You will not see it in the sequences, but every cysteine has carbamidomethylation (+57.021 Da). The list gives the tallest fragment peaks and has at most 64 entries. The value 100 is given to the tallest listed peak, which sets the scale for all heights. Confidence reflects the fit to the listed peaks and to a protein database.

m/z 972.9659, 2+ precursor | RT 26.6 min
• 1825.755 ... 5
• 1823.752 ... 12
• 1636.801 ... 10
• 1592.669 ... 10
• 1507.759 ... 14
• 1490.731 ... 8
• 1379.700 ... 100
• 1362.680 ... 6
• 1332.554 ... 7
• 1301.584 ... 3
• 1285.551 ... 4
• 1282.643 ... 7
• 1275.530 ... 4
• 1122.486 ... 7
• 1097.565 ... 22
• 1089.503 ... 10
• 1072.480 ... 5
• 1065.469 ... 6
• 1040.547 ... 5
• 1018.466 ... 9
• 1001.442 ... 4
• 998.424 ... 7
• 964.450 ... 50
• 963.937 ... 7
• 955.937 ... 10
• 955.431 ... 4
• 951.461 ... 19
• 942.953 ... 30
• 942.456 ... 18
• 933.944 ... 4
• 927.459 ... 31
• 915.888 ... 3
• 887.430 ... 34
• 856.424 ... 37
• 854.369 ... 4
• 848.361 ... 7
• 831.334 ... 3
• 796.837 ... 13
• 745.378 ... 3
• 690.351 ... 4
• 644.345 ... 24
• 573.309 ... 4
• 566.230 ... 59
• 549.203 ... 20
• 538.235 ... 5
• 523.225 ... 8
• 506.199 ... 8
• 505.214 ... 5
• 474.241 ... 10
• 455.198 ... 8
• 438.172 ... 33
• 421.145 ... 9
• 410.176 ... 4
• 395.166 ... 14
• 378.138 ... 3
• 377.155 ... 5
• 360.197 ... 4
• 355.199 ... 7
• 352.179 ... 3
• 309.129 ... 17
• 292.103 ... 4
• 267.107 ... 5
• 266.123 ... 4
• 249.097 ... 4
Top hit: (+43.01)-QHEQPGQGIAPDAVNGQR (high)
PTMs: carbamylation on the N-terminus | Precursor error: -1.3 ppm | Bond coverage: 13 of 17 | Taxon: Homo sapiens
Explained peaks: 1379.700 y14; 566.230 b4; 964.450 precursor-17^2; 856.424 y8; 887.430 y17^2; 438.172 b3; 927.459 y9; 644.345 y6; 1097.565 y11; 549.203 b4-17; 309.129 b2; 395.166 HEQ internal; 1507.759 y15; 1636.801 y16; 474.241 y4; 1089.503 b10; 1018.466 b9; 421.145 b3-17; 1490.731 y15-17; 848.361 b7; 1282.643 y13; 1362.680 y14-17; 538.235 a4; 377.155 HEQ-18 internal; 1072.480 b10-17; 267.107 HE internal; 1040.547 y10; 1001.442 b9-17; 410.176 a3; 360.197 y3; 292.103 b2-17; 690.351 y14^2; 573.309 y5; 249.097 HE-18 internal; 1301.584 b12; 831.334 b7-17; 745.378 y15-18^2

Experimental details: Derived from Homo sapiens. The protein sample was treated with trypsin for digestion. MS2 fragmentation method: HCD.